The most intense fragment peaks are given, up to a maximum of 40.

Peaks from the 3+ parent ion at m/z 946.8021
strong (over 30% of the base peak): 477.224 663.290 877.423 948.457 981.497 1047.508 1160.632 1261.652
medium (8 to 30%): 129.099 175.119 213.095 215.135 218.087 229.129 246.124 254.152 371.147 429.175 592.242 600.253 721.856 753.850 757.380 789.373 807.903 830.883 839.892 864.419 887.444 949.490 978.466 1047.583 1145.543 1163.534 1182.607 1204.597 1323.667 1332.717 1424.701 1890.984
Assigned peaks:
mz,ion
175.119,y1
229.129,y2-NH3
477.224,y4
592.242,y5
663.290,y6
753.850,b13^2
789.373,b14^2
830.883,b15-H2O^2
839.892,b15^2
877.423,y8
887.444,b16-H2O^2
948.457,y9
981.497,b18^2
1047.508,y10
1145.543,y21-H2O^2
1160.632,y11
1261.652,y12
1332.717,y13
Best match: KPGM[+15.9949]TRDDLFNTNATIVATLADAC[+57.0215]AR (90%)
Mods: oxidation on M4 and carbamidomethylation on C24; Chemical formula: C118H196N36O41S2; Monoisotopic mass: 2837.3800 Da; Precursor error: +1.6 ppm; Intensity explained: 68%; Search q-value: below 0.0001; Stretches of unproven order: K1-N13, T19-L20, A23-A25

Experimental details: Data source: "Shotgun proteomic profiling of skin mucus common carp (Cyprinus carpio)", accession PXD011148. The analysed material came from Cyprinus carpio. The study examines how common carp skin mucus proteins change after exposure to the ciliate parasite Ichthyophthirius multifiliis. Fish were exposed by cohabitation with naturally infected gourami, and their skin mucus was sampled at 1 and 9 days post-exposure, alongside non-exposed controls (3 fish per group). Mucus solubilized in urea/thiourea/CHAPS lysis buffer, sonicated; 1D SDS-PAGE, silver staining, in-gel trypsin digestion; nano-LC on a 25 cm PepMap C18 column, TripleTOF 5600+ with IDA library runs and SWATH quantification. Experimental condition: material: skin mucus; treatment: Ichthyophthirius multifiliis exposure by cohabitation; time: 9 days post-exposure; group: exposed 9 days. Digested with trypsin. Instrument: TripleTOF 5600.